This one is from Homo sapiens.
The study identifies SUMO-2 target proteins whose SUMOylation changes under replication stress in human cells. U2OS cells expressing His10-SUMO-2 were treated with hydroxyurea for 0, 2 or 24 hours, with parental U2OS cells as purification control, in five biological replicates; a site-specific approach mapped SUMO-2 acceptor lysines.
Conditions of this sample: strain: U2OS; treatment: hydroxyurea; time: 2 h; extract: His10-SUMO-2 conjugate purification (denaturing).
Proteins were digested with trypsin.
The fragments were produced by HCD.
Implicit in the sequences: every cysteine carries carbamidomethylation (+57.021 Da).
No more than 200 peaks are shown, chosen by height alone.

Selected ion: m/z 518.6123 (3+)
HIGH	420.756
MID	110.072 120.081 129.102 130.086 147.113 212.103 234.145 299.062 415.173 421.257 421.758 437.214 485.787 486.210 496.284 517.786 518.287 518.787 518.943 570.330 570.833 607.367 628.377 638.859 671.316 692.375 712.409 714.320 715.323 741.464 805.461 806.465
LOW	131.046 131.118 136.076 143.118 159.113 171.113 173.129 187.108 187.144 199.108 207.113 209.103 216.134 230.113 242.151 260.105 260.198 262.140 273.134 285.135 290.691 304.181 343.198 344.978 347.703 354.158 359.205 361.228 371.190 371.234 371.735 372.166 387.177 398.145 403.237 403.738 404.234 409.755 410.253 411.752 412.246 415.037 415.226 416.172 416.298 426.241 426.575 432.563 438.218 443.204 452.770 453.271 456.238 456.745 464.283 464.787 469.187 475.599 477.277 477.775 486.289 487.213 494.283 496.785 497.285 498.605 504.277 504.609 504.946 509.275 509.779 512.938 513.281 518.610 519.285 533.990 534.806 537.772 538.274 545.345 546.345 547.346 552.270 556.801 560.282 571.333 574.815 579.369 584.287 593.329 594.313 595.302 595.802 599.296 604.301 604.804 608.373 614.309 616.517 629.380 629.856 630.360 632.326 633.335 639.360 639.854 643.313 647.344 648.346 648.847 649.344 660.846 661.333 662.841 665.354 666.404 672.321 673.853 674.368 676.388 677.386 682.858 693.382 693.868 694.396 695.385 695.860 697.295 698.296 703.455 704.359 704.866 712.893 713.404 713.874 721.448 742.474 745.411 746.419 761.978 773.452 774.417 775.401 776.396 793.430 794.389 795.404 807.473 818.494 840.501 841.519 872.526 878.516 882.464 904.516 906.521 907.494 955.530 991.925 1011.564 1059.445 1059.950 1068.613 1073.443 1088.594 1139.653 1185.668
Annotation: 147.113 (y1), 234.145 (y2), 547.346 (y5), 840.501 (y7), 420.756 (y7^2), 955.530 (y8), 1068.613 (y9), 534.806 (y9^2), 1139.653 (y10), 570.330 (y10^2), 638.859 (y11^2), 426.241 (y11^3), 131.046 (b1), 415.173 (b3), 486.210 (b4), 599.296 (b5), 714.320 (b6), 604.301 (b10^2), 660.846 (b11^2), 704.359 (b12^2), 129.102 (y1-18), 130.086 (y1-17), 216.134 (y2-18), 411.752 (y7-18^2), 412.246 (y7-17^2), 629.856 (y11-18^2), 260.105 (b2-18), 552.270 (b9-17^2), 387.177 (a3), 512.938 (prec-17^3), 518.610 (prec^3), 209.103 (internal HA), 285.135 (internal FH), 437.214 (internal HAID), 494.283 (internal HRLS), 110.072 (imm. H), 120.081 (imm. F), 421.257 (y7^2 iso1), 421.758 (y7^2 iso2), 426.575 (y11^3 iso1), 438.218 (internal HAID iso1), 487.213 (b4 iso1), 518.943 (prec^3 iso1), 570.833 (y10^2 iso1), 571.333 (y10^2 iso2), 604.804 (b10^2 iso1), 630.360 (y11-18^2 iso1), 639.360 (y11^2 iso1), 704.866 (b12^2 iso1), 715.323 (b6 iso1)
Best match: [Carbamyl]-SFHAIDHRLSISK
Probability: 99%
Mods: carbamylation on the N-terminus; Precursor error: +2.6 ppm; Bonds covered: 10 of 12; Protein match: Zinc finger and BTB domain-containing protein 38 (ZBTB38, Q8NAP3); Protein positions: 537-549; Observed mass: 1552.815 Da